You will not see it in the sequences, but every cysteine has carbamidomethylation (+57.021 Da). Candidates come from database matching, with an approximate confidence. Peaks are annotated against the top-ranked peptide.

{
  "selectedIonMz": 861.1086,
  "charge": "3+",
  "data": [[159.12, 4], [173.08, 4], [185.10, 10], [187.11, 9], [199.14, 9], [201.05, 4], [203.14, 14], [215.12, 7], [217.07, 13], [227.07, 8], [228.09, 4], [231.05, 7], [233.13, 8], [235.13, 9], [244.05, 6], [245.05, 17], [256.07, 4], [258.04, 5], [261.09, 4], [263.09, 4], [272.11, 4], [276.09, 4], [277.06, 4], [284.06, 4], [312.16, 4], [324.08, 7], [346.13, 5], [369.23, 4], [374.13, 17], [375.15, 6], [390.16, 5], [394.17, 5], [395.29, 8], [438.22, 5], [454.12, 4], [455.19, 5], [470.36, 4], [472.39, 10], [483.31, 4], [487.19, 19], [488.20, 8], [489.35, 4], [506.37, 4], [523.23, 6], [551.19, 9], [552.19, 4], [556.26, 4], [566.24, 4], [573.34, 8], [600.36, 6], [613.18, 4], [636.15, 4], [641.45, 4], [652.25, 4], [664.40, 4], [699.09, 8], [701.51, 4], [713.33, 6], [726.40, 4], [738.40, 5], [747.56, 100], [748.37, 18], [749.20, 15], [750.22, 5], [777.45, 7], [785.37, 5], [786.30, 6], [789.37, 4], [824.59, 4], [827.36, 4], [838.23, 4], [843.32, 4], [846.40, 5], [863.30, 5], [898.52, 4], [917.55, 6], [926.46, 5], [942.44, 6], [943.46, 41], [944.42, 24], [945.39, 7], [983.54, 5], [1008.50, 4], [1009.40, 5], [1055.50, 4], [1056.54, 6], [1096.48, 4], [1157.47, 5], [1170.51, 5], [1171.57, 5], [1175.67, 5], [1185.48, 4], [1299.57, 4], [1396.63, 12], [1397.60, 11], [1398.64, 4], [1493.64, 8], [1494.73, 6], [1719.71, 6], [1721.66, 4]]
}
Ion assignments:
* 185.10 = y1
* 506.37 = y4
* 789.37 = y6
* 846.40 = y7
* 943.46 = y8
* 472.39 = y8^2+
* 1056.54 = y9
* 1170.51 = y11
* 1299.57 = y12
* 1396.63 = y13
* 699.09 = y13^2+
* 1493.64 = y14
* 747.56 = y14^2+
* 1719.71 = y16
* 263.09 = b2
* 636.15 = b5
* 1185.48 = b10
* 1096.48 = y10-17
* 245.05 = b2-18
* 235.13 = a2
* 159.12 = imm W
* 944.42 = y8 isotope
* 1397.60 = y13 isotope
* 1494.73 = y14 isotope
Assignment: DFPFELIPEPPEGGLPGPWALHR[Label:13C(6)15N(4)]
Reliability: very strong
PTMs: a heavy SILAC label on R23 | Elemental formula: C117[13C]6H175N25[15N]4O32 | Calculated monoisotopic mass: 2580.3041 Da | Error: -0.0 ppm | Share of listed intensity explained: 41% | Source protein: N-terminal kinase-like protein (SCYL1, Q96KG9) | Residues: 11-33

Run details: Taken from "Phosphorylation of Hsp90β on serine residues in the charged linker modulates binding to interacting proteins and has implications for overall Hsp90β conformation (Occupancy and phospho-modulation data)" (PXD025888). The sample is from Homo sapiens. Spectrometer: Orbitrap Fusion. Expect fragment mass errors of up to 0.5 m/z.